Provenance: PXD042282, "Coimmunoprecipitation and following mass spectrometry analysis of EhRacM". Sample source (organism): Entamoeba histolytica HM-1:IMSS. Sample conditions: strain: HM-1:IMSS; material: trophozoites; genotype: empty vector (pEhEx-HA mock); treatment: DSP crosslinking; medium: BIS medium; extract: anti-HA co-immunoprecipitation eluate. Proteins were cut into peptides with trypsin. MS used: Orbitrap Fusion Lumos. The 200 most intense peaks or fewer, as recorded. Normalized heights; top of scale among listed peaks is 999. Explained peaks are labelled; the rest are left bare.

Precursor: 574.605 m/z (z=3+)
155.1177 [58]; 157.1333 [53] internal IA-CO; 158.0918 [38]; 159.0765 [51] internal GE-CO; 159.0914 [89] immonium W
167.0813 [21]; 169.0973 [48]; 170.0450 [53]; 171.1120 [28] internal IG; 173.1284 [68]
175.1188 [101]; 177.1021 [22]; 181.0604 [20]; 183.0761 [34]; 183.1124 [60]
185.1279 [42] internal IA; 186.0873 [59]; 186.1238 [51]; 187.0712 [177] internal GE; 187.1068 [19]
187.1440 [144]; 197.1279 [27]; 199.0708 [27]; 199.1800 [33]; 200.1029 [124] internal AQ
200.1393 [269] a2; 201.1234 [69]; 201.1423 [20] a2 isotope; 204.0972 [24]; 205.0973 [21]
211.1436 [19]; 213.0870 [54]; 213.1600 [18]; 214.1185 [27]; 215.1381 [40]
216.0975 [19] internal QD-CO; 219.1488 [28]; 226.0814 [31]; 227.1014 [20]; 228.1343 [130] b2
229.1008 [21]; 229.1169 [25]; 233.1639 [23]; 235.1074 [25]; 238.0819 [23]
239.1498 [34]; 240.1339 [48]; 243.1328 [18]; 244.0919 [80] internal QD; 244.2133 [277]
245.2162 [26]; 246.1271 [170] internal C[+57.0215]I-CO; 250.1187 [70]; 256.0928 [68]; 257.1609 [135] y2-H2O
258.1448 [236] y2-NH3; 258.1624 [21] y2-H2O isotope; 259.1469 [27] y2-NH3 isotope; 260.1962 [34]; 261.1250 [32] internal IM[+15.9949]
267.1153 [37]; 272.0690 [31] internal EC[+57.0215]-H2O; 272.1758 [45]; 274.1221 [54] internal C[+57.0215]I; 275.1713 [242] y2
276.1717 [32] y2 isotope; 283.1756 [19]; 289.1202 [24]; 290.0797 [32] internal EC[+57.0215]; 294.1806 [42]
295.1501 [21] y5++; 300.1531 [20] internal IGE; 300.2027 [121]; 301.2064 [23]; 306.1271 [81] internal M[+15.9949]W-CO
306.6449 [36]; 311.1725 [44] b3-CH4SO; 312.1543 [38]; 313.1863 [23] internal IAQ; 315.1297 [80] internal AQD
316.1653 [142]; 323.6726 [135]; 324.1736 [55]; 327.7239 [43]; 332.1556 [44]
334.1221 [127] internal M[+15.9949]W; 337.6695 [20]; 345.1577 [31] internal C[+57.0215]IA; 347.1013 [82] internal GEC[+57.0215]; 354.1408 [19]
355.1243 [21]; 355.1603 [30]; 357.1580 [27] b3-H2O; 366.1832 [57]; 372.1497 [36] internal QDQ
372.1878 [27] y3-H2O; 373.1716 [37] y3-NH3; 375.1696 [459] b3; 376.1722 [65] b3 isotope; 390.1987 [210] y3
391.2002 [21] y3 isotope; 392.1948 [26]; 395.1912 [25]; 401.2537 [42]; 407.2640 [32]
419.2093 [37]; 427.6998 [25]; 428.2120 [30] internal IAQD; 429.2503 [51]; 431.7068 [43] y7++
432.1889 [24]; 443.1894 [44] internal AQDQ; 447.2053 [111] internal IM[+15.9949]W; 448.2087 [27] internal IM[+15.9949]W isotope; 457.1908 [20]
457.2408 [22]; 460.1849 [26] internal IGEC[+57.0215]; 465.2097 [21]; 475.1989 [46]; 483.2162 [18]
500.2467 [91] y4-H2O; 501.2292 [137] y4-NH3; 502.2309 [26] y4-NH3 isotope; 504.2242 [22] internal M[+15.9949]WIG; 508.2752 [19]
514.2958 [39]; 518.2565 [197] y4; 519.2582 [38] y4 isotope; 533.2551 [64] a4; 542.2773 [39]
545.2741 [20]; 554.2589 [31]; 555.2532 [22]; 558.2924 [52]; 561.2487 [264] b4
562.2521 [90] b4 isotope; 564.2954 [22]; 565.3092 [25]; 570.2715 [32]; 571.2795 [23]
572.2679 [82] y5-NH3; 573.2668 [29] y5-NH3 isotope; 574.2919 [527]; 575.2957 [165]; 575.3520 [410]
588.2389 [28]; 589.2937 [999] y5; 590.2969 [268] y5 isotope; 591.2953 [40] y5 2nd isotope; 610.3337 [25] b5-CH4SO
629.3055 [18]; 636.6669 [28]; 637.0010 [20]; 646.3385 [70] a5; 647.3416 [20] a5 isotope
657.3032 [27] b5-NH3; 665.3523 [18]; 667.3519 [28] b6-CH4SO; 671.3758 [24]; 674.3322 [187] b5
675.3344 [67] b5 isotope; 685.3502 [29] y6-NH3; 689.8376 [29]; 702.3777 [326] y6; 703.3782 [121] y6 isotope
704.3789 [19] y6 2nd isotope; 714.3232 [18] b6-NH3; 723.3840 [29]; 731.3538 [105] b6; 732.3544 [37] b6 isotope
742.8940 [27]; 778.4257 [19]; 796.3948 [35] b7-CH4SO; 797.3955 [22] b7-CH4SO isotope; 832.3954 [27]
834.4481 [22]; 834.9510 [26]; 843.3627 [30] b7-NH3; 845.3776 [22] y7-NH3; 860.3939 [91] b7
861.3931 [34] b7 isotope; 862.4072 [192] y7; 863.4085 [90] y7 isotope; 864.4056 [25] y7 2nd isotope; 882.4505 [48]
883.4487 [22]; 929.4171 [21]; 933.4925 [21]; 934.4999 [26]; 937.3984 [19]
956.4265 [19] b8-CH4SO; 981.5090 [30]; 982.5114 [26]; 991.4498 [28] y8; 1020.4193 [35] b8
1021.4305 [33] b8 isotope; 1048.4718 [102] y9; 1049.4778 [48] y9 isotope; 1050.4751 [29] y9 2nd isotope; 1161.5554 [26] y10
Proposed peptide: NIM[+15.9949]WIGEC[+57.0215]IAQDQK
Est. probability: 0.99
Mods: oxidation on M3 and carbamidomethylation on C8
Elemental formula: C73H116N20O24S2
Theoretical neutral mass: 1720.7913 Da
Explained intensity: 61%
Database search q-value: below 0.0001
Protein match: V-type proton ATPase subunit (EHI_106350, C4M399)
Protein positions: 328-341
Taxon: Entamoeba histolytica